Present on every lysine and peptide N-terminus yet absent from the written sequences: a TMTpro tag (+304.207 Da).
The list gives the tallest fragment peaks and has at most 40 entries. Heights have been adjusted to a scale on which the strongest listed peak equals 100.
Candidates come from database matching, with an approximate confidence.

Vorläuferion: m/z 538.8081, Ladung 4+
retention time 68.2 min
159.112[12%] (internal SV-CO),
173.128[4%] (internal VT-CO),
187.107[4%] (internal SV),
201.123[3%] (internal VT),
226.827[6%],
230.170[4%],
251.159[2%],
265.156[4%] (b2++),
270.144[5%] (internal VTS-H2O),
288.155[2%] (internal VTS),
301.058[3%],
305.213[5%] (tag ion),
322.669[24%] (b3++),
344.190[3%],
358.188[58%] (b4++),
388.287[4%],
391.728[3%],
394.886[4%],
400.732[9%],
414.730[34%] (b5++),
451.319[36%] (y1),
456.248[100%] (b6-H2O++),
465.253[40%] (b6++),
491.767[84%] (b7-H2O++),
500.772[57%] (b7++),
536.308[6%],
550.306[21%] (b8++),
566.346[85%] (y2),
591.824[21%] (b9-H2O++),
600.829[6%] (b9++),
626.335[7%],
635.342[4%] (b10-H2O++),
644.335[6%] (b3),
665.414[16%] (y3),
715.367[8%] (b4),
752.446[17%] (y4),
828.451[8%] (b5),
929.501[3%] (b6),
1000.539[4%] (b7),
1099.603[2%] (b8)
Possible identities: {"SHDALTAVTSLSVDK": 0.99}
Modified residues: only the fixed ones | Intensity explained: 93% | Bond coverage: 12 of 14 | Stretches of unproven order: S1-H2, S10-L11

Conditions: Digestion was done with trypsin. Instrument = Orbitrap Fusion Lumos.